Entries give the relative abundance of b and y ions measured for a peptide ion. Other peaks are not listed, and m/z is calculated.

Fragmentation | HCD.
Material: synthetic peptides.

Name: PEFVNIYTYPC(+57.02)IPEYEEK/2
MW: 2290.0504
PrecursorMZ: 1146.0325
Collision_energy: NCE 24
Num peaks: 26
147.1128 2 y1+
227.1026 13 b2+
276.1554 6 y2+
374.1711 31 b3+
405.1980 5 y3+
473.2395 25 b4+
568.2613 8 y4+
587.2824 28 b5+
697.3039 1 y5+
700.3665 50 b6+
794.3567 76 y6+
796.3529 2 y12++
863.4298 16 b7+
907.4407 5 y7+
964.4775 14 b8+
1067.4714 4 y8+
1127.5408 20 b9+
1164.5242 100 y9+
1327.5875 27 y10+
1384.6241 2 b11+
1428.6351 29 y11+
1497.7083 9 b12+
1591.6985 44 y12+
1704.7826 6 y13+
1723.8036 1 b14+
1818.8254 7 y14+

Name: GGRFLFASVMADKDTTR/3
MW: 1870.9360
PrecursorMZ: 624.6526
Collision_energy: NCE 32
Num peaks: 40
115.0502 1 b2+
175.1190 21 y1+
266.1555 2 b5++
271.1513 7 b3+
276.1666 4 y2+
310.6718 27 y5++
339.6897 3 b6++
368.1852 17 y6++
375.2083 8 b7++
377.2143 41 y3+
403.7038 39 y7++
418.2197 5 b4+
418.7243 23 b8++
468.2585 7 b9++
469.2240 66 y8++
492.2412 46 y4+
518.7582 16 y9++
531.3038 13 b5+
533.7787 3 b10++
562.2742 16 y10++
569.2973 1 b11++
597.7928 7 y11++
620.3362 57 y5+
671.3270 6 y12++
678.3722 20 b6+
727.8690 3 y13++
735.3632 67 y6+
748.3718 13 b14++
749.4093 27 b7+
801.4033 6 y14++
806.4003 100 y7+
836.4413 68 b8+
935.5098 54 b9+
937.4407 78 y8+
1036.5092 10 y9+
1066.5503 12 b10+
1123.5413 8 y10+
1137.5874 4 b11+
1194.5784 2 y11+
1252.6143 9 b12+

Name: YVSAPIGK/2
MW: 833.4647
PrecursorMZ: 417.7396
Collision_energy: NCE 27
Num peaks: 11
147.1128 4 y1+
204.1343 9 y2+
263.1390 18 b2+
317.2183 1 y3+
350.1711 2 b3+
414.2711 36 y4+
485.3082 6 y5+
518.2609 1 b5+
572.3402 100 y6+
671.4086 16 y7+
688.3665 3 b7+

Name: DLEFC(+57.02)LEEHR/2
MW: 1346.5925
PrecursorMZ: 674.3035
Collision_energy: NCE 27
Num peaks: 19
175.1190 24 y1+
229.1183 91 b2+
312.1779 29 y2+
358.1609 67 b3+
422.1925 17 y6++
441.2205 28 y3+
495.7267 59 y7++
505.2293 13 b4+
560.2480 67 y8++
570.2631 45 y4+
616.7900 23 y9++
683.3471 55 y5+
778.3440 3 b6+
843.3777 100 y6+
907.3866 3 b7+
990.4462 98 y7+
1036.4292 2 b8+
1119.4888 53 y8+
1173.4882 4 b9+

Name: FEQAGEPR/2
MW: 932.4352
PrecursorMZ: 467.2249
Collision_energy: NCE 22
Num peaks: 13
272.1717 38 y2+
277.1183 64 b2+
329.1694 36 y6++
393.6907 6 y7++
401.2143 4 y3+
405.1768 29 b3+
458.2358 57 y4+
476.2140 14 b4+
529.2729 62 y5+
533.2354 1 b5+
657.3315 100 y6+
662.2780 6 b6+
786.3741 10 y7+

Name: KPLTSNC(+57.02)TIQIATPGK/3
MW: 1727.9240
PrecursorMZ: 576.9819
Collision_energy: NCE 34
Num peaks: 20
147.1128 13 y1+
204.1343 15 y2+
226.1550 5 b2+
301.1870 100 y3+
321.1845 3 b6++
339.2391 7 b3+
401.1998 2 b7++
402.2347 20 y4+
440.2867 5 b4+
473.2718 19 y5+
527.3188 7 b5+
586.3559 21 y6+
641.3617 14 b6+
714.4145 24 y7+
801.3923 9 b7+
827.4985 8 y8+
902.4400 21 b8+
928.5462 2 y9+
1015.5241 9 b9+
1143.5826 6 b10+

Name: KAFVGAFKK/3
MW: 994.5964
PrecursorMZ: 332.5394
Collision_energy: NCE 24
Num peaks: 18
147.1128 23 y1+
200.1394 4 b2+
211.6417 14 y3++
247.1603 16 y4++
252.1525 5 b5++
275.2078 20 y2+
275.6710 31 y5++
325.2052 9 y6++
347.2078 40 b3+
398.7394 19 y7++
422.2762 46 y3+
434.2580 45 y8++
446.2762 7 b4+
493.3133 28 y4+
503.2976 26 b5+
550.3348 100 y5+
649.4032 39 y6+
796.4716 7 y7+